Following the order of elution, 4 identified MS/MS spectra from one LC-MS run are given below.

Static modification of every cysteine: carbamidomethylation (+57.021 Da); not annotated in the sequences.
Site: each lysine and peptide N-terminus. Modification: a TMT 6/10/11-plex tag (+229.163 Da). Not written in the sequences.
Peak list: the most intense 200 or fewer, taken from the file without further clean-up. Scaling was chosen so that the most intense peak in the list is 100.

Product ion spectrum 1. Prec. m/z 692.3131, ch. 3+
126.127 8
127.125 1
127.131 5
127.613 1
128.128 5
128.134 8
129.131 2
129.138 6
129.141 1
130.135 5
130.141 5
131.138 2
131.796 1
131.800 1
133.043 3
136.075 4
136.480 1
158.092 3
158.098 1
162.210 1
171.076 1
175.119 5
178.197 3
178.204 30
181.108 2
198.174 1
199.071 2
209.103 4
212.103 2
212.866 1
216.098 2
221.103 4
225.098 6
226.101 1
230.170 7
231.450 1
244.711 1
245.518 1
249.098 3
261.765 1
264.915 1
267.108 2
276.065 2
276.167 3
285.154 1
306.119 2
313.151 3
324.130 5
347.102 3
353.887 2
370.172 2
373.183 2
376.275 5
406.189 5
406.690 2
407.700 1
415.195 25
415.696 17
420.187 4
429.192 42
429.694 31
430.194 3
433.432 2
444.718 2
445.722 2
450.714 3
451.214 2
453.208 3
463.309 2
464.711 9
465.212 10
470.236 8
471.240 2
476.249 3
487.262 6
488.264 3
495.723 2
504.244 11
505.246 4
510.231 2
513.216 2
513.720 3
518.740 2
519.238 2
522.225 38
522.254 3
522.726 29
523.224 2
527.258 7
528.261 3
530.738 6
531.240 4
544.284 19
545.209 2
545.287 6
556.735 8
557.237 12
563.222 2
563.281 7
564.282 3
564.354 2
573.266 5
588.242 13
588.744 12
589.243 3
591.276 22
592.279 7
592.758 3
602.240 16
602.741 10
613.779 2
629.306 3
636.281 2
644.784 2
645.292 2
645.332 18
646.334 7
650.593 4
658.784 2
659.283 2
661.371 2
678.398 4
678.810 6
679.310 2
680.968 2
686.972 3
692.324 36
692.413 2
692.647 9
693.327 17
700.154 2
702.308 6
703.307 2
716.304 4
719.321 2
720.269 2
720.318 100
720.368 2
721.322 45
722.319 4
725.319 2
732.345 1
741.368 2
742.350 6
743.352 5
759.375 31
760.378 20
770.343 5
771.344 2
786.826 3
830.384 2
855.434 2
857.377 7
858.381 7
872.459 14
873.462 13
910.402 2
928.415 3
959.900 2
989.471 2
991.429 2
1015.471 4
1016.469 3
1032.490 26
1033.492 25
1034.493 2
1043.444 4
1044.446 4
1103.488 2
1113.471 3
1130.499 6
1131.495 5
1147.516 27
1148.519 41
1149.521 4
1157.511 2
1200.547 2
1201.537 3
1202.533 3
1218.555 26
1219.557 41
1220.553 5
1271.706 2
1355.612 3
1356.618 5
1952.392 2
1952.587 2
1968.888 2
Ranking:
1. GGCSEHADCLNTGPNTR (99%)
Elemental formula: C78[13C]4H132N27[15N]O31S2; Calculated monoisotopic mass: 2073.9159 Da; Precursor error: +0.7 ppm; Cleavages seen: 13 of 16; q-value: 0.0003; Source protein: Stabilin-1 (Stab1, Q8R4Y4); Neutral mass: 2073.917 Da
Identified fragments: 720.318 = b5 | 721.322 = b5 isotope | 429.192 = b6++ | 522.225 = b8++ | 692.324 = a5 | 429.694 = b6++ isotope | 759.375 = y7 | 522.726 = b8++ isotope | 1147.516 = y10 | 1032.490 = y9 | 1218.555 = y11 | 1033.492 = y9 isotope | 591.276 = b4 | 760.378 = y7 isotope | 544.284 = y5 | 645.332 = y6 | 693.327 = a5 isotope | 602.240 = b9++ | 872.459 = y8 | 873.462 = y8 isotope | 504.244 = b3 | 465.212 = b7++ isotope | 602.741 = b9++ isotope | 464.711 = b7++ | 470.236 = y4-NH3 | 126.127 = reporter | 128.134 = reporter | 563.281 = a4 | 646.334 = y6 isotope | 527.258 = y5-NH3 | 858.381 = b6 isotope | 230.170 = tag ion | 857.377 = b6 | 592.279 = b4 isotope | 545.287 = y5 isotope | 487.262 = y4 | 742.350 = y7-NH3 | 702.308 = b5-H2O | 129.138 = reporter | 1130.499 = y10-NH3 | 130.141 = reporter | 573.266 = b4-H2O | 743.352 = y7-NH3 isotope | 127.131 = reporter | 175.119 = y1 | 128.128 = reporter | 130.135 = reporter | 1131.495 = y10-NH3 isotope | 324.130 = internal HAD | 1015.471 = y9-NH3 | 1044.446 = b8 isotope | 209.103 = internal HA | 420.187 = b6-H2O++ | 722.319 = b5 2nd isotope | 505.246 = b3 isotope | 1043.444 = b8 | 928.415 = b7 | 476.249 = a3 | 1202.533 = y11-NH3 isotope | 430.194 = b6++ 2nd isotope | 158.092 = y1-NH3 | 249.098 = internal EH-H2O | 564.282 = a4 isotope | 313.151 = internal PNT | 133.043 = imm C(cam) | 276.167 = y2 | 1016.469 = y9-NH3 isotope | 528.261 = y5-NH3 isotope | 1201.537 = y11-NH3 | 347.102 = internal ADC | 1355.612 = y12 | 488.264 = y4 isotope | 181.108 = internal HA-CO | 216.098 = internal NT | 523.224 = b8++ 2nd isotope | 212.103 = internal PN | 855.434 = y8-NH3 | 658.784 = b10++ | 741.368 = y7-H2O | 373.183 = y3-NH3 | 659.283 = b10++ isotope | 276.065 = internal DC | 267.108 = internal EH | 1200.547 = y11-H2O | 1034.493 = y9 2nd isotope | 129.131 = reporter | 910.402 = b7-H2O | 703.307 = b5-H2O isotope | 370.172 = internal NTGP | 131.138 = reporter | 471.240 = y4-NH3 isotope | 513.216 = b8-H2O++ | 127.125 = reporter | 129.141 = reporter

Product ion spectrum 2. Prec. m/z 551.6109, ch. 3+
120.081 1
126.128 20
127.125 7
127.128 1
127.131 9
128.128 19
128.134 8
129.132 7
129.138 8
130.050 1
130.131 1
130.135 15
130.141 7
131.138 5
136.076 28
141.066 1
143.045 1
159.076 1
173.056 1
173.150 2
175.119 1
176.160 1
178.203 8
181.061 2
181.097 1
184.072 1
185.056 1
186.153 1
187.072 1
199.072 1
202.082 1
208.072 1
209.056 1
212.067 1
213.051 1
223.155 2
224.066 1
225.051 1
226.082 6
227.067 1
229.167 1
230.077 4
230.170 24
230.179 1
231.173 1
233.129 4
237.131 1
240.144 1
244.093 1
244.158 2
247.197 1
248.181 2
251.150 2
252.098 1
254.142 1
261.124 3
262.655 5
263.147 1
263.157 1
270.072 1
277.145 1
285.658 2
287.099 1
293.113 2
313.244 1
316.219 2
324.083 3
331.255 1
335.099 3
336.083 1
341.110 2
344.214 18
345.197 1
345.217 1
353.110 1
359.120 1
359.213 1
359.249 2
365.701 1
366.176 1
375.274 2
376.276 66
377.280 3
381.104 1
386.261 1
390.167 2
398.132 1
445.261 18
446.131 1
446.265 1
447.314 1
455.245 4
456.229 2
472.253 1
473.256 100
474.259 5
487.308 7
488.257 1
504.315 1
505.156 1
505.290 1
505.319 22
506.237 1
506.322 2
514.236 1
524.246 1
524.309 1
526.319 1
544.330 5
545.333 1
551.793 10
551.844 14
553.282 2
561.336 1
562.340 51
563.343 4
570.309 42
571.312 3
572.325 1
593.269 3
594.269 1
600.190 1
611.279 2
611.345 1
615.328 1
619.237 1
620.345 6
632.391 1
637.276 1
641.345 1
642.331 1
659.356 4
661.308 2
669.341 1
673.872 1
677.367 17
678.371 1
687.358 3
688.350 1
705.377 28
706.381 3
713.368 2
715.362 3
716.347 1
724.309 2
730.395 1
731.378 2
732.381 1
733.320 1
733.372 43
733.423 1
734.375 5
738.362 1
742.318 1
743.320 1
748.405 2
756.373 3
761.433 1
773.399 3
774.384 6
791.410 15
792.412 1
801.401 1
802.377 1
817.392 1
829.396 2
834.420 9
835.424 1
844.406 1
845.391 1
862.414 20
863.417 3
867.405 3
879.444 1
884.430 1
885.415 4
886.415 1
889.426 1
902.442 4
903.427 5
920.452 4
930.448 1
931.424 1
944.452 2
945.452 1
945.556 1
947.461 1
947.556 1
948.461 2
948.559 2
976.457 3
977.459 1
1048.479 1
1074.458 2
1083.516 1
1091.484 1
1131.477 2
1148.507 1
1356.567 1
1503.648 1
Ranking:
1. NEPYENDGEK (99%)
Elemental formula: C65[13C]8H111N15[15N]2O26; Calculated monoisotopic mass: 1651.8095 Da; Precursor error: +0.8 ppm; Cleavages seen: 9 of 9; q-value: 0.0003; Source protein: Phosphatidylinositol transfer protein beta isoform (Pitpnb, P53811); Neutral mass: 1651.811 Da
Identified fragments: 473.256 = b2 | 376.276 = y1 | 562.340 = y3 | 733.372 = b4 | 570.309 = b3 | 705.377 = a4 | 136.076 = imm Y | 230.170 = tag ion | 505.319 = y2 | 862.414 = b5 | 126.128 = reporter | 128.128 = reporter | 344.214 = b1 | 445.261 = a2 | 677.367 = y4 | 130.135 = reporter | 791.410 = y5 | 127.131 = reporter | 834.420 = a5 | 128.134 = reporter | 129.138 = reporter | 127.125 = reporter | 130.141 = reporter | 129.132 = reporter | 487.308 = y2-H2O | 226.082 = internal EN-H2O | 774.384 = y5-NH3 | 474.259 = b2 isotope | 903.427 = y6-NH3 | 544.330 = y3-H2O | 131.138 = reporter | 734.375 = b4 isotope | 230.077 = internal ND | 233.129 = internal PY-CO | 455.245 = b2-H2O | 902.442 = y6-H2O | 920.452 = y6 | 659.356 = y4-H2O | 563.343 = y3 isotope | 773.399 = y5-H2O | 976.457 = b6 | 863.417 = b5 isotope | 715.362 = b4-H2O | 571.312 = b3 isotope | 377.280 = y1 isotope | 261.124 = internal PY | 706.381 = a4 isotope | 316.219 = a1 | 244.158 = y2-H2O++ | 456.229 = b2-NH3 | 1131.477 = b8-NH3 | 341.110 = internal END-H2O | 553.282 = b3-NH3 | 293.113 = internal YE | 1074.458 = b7-NH3 | 359.249 = y1-NH3 | 390.167 = internal EPY | 948.461 = a6 | 506.322 = y2 isotope | 835.424 = a5 isotope | 678.371 = y4 isotope | 202.082 = internal ND-CO | 187.072 = internal GE | 244.093 = internal EN | 1091.484 = b7 | 159.076 = internal GE-CO | 446.265 = a2 isotope | 792.412 = y5 isotope | 716.347 = b4-NH3 | 345.217 = b1 isotope | 977.459 = b6 isotope | 1083.516 = y7 | 845.391 = b5-NH3 | 359.120 = internal END | 1148.507 = b8 | 127.128 = reporter | 844.406 = b5-H2O | 287.099 = internal NDG | 173.056 = internal DG | 130.131 = reporter | 545.333 = y3-H2O isotope | 619.237 = internal PYEND | 231.173 = tag ion isotope

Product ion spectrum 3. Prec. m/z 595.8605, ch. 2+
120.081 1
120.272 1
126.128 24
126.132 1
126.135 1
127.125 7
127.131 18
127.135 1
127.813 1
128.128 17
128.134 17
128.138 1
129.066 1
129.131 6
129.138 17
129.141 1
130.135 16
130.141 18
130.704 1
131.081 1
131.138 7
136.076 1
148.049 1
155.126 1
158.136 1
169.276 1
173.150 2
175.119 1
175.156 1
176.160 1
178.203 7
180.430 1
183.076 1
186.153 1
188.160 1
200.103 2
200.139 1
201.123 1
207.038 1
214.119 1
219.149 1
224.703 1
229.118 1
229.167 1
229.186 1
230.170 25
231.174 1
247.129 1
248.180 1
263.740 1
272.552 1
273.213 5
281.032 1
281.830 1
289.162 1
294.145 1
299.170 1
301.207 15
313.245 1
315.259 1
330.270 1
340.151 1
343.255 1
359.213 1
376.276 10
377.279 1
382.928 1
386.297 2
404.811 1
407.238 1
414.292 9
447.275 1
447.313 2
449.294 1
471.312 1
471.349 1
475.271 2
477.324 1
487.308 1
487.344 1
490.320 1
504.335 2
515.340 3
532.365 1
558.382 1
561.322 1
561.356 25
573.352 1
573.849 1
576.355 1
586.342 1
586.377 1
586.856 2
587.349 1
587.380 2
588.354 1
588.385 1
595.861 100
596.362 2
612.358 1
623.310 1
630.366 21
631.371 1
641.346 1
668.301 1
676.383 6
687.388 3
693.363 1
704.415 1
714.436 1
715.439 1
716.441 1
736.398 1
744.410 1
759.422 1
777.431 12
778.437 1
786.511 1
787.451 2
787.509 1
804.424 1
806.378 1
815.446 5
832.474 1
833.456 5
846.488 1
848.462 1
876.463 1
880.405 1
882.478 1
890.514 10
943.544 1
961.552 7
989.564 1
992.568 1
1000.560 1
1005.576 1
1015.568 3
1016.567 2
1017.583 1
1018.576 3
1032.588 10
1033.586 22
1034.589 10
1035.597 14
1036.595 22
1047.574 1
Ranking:
1. ALTDGQK (99%)
Elemental formula: C46[13C]8H93N11[15N]2O16; Calculated monoisotopic mass: 1189.7072 Da; Precursor error: -0.7 ppm; Cleavages seen: 6 of 6; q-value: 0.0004; Source protein: Guanylate-binding protein 7 (Gbp7, Q91Z40); Neutral mass: 1189.706 Da
Identified fragments: 595.861 = p++ | 230.170 = tag ion | 561.356 = y3 | 126.128 = reporter | 630.366 = b4 | 127.131 = reporter | 130.141 = reporter | 129.138 = reporter | 128.134 = reporter | 128.128 = reporter | 130.135 = reporter | 301.207 = b1 | 777.431 = y5 | 376.276 = y1 | 890.514 = y6 | 414.292 = b2 | 127.125 = reporter | 131.138 = reporter | 676.383 = y4 | 129.131 = reporter | 815.446 = b6 | 273.213 = a1 | 515.340 = b3 | 687.388 = b5 | 787.451 = a6 | 504.335 = y2 | 386.297 = a2 | 586.856 = p-H2O++ | 596.362 = p++ isotope | 126.132 = reporter | 759.422 = y5-H2O | 612.358 = b4-H2O | 487.308 = y2-NH3 | 487.344 = a3 | 127.135 = reporter | 377.279 = y1 isotope | 128.138 = reporter | 631.371 = b4 isotope | 778.437 = y5 isotope | 231.174 = tag ion isotope | 126.135 = reporter | 129.141 = reporter

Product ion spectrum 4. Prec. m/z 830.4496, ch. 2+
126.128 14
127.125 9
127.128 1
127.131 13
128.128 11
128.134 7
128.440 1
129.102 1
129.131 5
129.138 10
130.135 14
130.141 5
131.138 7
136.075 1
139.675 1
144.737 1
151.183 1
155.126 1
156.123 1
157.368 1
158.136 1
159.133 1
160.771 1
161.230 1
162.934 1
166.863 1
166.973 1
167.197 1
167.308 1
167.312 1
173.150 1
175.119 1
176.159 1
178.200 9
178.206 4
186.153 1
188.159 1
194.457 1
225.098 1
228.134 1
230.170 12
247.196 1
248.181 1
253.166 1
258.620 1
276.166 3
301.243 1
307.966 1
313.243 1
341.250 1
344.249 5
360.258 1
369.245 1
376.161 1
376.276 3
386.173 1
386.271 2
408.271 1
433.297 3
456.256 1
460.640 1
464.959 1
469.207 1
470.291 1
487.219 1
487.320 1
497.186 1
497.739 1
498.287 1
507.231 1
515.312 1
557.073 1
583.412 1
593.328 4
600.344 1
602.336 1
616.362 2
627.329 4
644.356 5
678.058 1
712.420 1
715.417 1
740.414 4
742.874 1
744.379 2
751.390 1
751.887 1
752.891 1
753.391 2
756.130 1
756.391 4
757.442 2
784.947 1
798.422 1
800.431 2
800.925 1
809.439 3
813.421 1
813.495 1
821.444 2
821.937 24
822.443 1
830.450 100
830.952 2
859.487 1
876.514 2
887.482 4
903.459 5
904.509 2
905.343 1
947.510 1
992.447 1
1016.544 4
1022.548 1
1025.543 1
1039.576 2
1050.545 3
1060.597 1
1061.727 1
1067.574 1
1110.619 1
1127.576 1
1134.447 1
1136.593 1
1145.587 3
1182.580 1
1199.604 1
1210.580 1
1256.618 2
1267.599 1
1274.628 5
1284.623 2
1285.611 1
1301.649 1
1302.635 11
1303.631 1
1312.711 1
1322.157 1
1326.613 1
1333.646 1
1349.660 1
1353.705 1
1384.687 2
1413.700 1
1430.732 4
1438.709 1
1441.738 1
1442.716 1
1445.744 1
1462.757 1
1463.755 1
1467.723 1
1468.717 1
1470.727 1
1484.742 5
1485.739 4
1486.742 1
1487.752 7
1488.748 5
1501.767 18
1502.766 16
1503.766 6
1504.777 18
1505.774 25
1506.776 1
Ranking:
1. REEIFYCGK (99%)
Elemental formula: C69[13C]8H120N16[15N]2O20S; Calculated monoisotopic mass: 1658.8856 Da; Precursor error: -0.6 ppm; Cleavages seen: 8 of 8; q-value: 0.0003; Source protein: Aldo-keto reductase family 1 member D1 (Akr1d1, Q8VCX1); Neutral mass: 1658.885 Da
Identified fragments: 830.450 = p++ | 821.937 = p-NH3++ | 126.128 = reporter | 130.135 = reporter | 127.131 = reporter | 230.170 = tag ion | 128.128 = reporter | 129.138 = reporter | 127.125 = reporter | 128.134 = reporter | 131.138 = reporter | 130.141 = reporter | 129.131 = reporter | 644.356 = b3 | 903.459 = y5 | 1274.628 = y8 | 627.329 = b3-NH3 | 756.391 = y4 | 1016.544 = y6 | 740.414 = b4-NH3 | 887.482 = b5-NH3 | 593.328 = y3 | 376.276 = y1 | 433.297 = y2 | 1145.587 = y7 | 1050.545 = b6-NH3 | 876.514 = a5 | 1039.576 = a6 | 386.271 = b1 | 1256.618 = y8-H2O | 830.952 = p++ isotope | 904.509 = b5 | 1284.623 = b8 | 616.362 = a3 | 821.444 = p-H2O++ | 757.442 = b4 | 498.287 = b2-NH3 | 515.312 = b2 | 1067.574 = b6 | 1210.580 = b7-NH3 | 822.443 = p-NH3++ isotope | 127.128 = reporter | 1267.599 = b8-NH3 | 1127.576 = y7-H2O | 487.320 = a2 | 136.075 = imm Y

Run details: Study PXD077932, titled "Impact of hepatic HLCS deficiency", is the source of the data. Derived from Mus musculus. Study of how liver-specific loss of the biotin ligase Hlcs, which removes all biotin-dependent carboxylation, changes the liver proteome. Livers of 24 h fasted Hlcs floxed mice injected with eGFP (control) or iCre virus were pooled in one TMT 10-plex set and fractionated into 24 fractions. Sample conditions: run type: fraction series; material: liver; genotype: Hlcs floxed; time: 24 h fasted; tmt mix: eGFP-injected control and iCre-injected Hlcs liver knockout; fraction: 3. Proteolysis: trypsin. Instrument = Orbitrap Fusion Lumos; fragmentation = HCD.